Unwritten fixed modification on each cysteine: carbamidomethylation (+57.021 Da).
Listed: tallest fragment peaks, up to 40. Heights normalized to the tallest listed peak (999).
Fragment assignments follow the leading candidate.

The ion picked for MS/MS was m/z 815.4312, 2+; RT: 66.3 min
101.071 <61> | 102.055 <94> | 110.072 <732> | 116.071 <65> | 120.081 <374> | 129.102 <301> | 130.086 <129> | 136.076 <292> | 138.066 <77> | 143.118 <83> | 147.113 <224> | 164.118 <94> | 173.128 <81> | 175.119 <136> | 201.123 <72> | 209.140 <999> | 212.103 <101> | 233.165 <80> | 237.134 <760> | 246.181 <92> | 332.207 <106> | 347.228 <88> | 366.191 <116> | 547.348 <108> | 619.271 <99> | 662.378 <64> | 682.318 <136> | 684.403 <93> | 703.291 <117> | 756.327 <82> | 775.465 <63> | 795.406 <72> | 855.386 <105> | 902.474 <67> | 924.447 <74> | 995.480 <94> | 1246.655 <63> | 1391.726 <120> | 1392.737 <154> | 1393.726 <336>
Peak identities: a2 at 209.140; b2 at 237.134; immonium H at 110.072; immonium F at 120.081; y12 at 1393.726; y1-H2O at 129.102; y1 at 147.113; y1-NH3 at 130.086; b3-H2O at 366.191; y5 at 547.348; b7 at 855.386; immonium E at 102.055; y2 at 246.181; y3 at 347.228; b6 at 756.327; int(SL-CO) at 173.128; int(SL) at 201.123; y6 at 662.378; y11 at 1246.655; y7 at 775.465; immonium Q at 101.071
Candidate: HVFDEQVIDSLTVK
Confidence: 0.99
Modified residues: none | Elemental formula: C73H116N18O24 | Cleavages seen: 9 of 13 | From protein: Dolichyl-diphosphooligosaccharide--protein glycosyltransferase subunit 1 (RPN1, P04843) | Protein's organism: Homo sapiens | Measured neutral mass: 1628.848 Da | Residues the ladder does not order: H1-V2, D4-Q6, S10-L11

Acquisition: Species sampled: Homo sapiens. Sample conditions: material: liver tissue; method: LC-MS/MS, Q Exactive HF. Fragmentation used: HCD.